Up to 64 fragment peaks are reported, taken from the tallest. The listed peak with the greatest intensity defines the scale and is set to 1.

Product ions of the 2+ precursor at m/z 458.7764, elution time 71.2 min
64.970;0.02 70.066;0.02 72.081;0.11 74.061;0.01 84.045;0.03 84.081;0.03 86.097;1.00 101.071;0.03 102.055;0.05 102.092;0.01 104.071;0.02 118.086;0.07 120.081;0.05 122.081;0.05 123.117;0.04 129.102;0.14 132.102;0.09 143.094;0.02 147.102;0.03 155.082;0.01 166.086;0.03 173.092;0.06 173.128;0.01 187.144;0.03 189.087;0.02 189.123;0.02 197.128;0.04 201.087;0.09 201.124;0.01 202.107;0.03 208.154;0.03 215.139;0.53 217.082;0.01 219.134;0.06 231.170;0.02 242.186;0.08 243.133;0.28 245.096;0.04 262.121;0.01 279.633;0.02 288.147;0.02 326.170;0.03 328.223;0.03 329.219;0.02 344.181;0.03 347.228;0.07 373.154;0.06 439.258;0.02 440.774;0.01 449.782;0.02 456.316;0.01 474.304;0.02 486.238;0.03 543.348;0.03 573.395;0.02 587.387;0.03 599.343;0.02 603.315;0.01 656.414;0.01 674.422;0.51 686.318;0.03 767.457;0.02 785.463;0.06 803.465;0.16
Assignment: LESLRVSL
Probability correct: 0.85
Alternative assignments: LETVVRTV 0.15
The evidence is split between these peptides.
Elemental formula: C40H73N11O13
Error: -0.7 ppm
Intensity explained: 66%
Bond coverage: 7 of 7
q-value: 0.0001
Residues whose order the peaks leave open: none
Peaks accounted for under the best match:
64.970;0.02 [?] 70.066;0.02 [?] 72.081;0.11 [Imm-V] 74.061;0.01 [?] 84.045;0.03 [Imm-E-H2O] 84.081;0.03 [?] 86.097;1.00 [Imm-L/I] 101.071;0.03 [?] 102.055;0.05 [Imm-E] 102.092;0.01 [?] 104.071;0.02 [?] 118.086;0.07 [?] 120.081;0.05 [?] 122.081;0.05 [?] 123.117;0.04 [?] 129.102;0.14 [?] 132.102;0.09 [y1] 143.094;0.02 [?] 147.102;0.03 [?] 155.082;0.01 [?] 166.086;0.03 [?] 173.092;0.06 [?] 173.128;0.01 [?] 187.144;0.03 [?] 189.087;0.02 [internal-ES-CO] 189.123;0.02 [?] 197.128;0.04 [?] 201.087;0.09 [?] 201.124;0.01 [y2-H2O] 202.107;0.03 [?] 208.154;0.03 [?] 215.139;0.53 [a2] 217.082;0.01 [internal-ES] 219.134;0.06 [y2] 231.170;0.02 [?] 242.186;0.08 [?] 243.133;0.28 [b2] 245.096;0.04 [?] 262.121;0.01 [?] 279.633;0.02 [?] 288.147;0.02 [?] 326.170;0.03 [?] 328.223;0.03 [?] 329.219;0.02 [?] 344.181;0.03 [?] 347.228;0.07 [?] 373.154;0.06 [?] 439.258;0.02 [?] 440.774;0.01 [?] 449.782;0.02 [?] 456.316;0.01 [?] 474.304;0.02 [y4] 486.238;0.03 [?] 543.348;0.03 [?] 573.395;0.02 [?] 587.387;0.03 [y5] 599.343;0.02 [b5] 603.315;0.01 [?] 656.414;0.01 [y6-H2O] 674.422;0.51 [y6] 686.318;0.03 [?] 767.457;0.02 [?] 785.463;0.06 [b7] 803.465;0.16 [y7]

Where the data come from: Taxon: Homo sapiens. No protease step here; the peptides were measured undigested. The mass spectrometer used was Q Exactive, with HCD as the fragmentation method.